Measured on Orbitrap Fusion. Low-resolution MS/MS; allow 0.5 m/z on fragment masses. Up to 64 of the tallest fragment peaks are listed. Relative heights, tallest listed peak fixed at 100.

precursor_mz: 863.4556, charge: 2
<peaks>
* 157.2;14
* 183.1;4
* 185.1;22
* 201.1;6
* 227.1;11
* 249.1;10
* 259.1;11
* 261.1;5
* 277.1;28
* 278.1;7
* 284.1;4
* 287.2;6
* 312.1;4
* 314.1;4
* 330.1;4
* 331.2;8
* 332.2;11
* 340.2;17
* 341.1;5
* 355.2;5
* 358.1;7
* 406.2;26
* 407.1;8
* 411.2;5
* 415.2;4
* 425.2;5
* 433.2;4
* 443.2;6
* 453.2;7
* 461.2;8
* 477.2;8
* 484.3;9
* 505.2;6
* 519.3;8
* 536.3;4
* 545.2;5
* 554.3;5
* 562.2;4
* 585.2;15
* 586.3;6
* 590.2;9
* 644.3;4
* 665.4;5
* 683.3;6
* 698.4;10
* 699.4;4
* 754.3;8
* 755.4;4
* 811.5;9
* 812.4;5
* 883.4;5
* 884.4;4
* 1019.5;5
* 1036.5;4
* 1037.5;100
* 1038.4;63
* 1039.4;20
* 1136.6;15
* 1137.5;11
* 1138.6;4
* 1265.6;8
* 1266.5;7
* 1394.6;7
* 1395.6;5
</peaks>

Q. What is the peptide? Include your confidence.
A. ALFEEVPELLTEAEK[Label:13C(6)15N(2)] [very high, 99%]

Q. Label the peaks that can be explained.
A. 1037.5 is y9, 1038.4 is y9+i, 406.2 is y7^2, 185.1 is b2, 585.2 is y5, 1136.6 is y10, 157.2 is a2, 1137.5 is y10+i, 332.2 is b3, 698.4 is y6, 811.5 is y7, 484.3 is y4, 590.2 is b5, 519.3 is y9^2, 1265.6 is y11, 461.2 is b4, 1394.6 is y12, 1266.5 is y11+i, 586.3 is y5+i, 443.2 is b4-H2O, 355.2 is y3, 1395.6 is y12+i, 1019.5 is y9-H2O, 812.4 is y7+i, 284.1 is y2, 433.2 is a4, 562.2 is a5, 314.1 is b3-H2O, 699.4 is y6+i

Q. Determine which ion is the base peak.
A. For m/z 1037.5, the assignment is y9: the last 9 residues (PELLTEAEK), charge 1+.

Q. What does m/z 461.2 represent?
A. Peak m/z 461.2 -> b4: the first 4 residues (ALFE), charge 1+.

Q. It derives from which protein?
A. Bifunctional purine biosynthesis protein ATIC (ATIC, P31939), residues 510 to 524.

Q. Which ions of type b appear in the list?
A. b2, b3, b4 and b5.